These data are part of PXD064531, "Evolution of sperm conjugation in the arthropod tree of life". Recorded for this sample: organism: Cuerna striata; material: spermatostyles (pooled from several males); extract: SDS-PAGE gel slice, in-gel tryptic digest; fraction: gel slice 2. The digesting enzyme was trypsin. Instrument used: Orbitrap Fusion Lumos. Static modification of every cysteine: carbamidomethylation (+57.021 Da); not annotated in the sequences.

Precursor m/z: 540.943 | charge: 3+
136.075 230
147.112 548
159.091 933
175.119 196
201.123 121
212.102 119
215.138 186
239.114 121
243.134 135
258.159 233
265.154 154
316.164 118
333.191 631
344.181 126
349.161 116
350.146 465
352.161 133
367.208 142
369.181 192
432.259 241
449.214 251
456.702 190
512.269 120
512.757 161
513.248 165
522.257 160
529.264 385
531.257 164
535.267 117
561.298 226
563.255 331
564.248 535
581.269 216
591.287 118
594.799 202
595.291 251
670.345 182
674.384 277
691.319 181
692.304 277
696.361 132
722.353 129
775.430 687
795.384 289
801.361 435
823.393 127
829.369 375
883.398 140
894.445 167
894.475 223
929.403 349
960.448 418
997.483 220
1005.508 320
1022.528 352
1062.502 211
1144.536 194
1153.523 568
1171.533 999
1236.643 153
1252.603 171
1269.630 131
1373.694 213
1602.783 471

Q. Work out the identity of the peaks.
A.
y1	147.112
y2	333.191
y3	432.259
y4	561.298
y5	674.384
y6	775.430
y11(2+)	696.361
b5	581.269
b10(2+)	595.291
y2-17	316.164
y7-18	894.475
y8-18	1022.528
y8-17(2+)	512.269
y10-18	1236.643
y11-18	1373.694
b2-18	212.102
b3-18	349.161
b3-17	350.146
b4-17	449.214
b5-18	563.255
b5-17	564.248
b6-18	691.319
b6-17	692.304
b7-17	829.369
b9-17(2+)	522.257
b10-18	1171.533
parent-17(3+)	535.267
internal TL	215.138
internal TH	239.114
internal LE	243.134
internal TLE	344.181
internal HVD	352.161
immonium W	159.091

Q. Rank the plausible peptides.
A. QTHVDQHTLEVWK
Assignment confidence: confident, 99%

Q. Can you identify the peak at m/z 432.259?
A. m/z 432.259 is identified as y3, representing the last 3 residues (VWK), charge 1+.

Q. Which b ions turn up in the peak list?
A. b5 and b10.

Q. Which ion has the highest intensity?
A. m/z 1171.533 is assigned as b10-18, that is, the first 10 residues (QTHVDQHTLE), charge 1+ after loss of water.

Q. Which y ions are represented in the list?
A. y1, y2, y3, y4, y5, y6 and y11.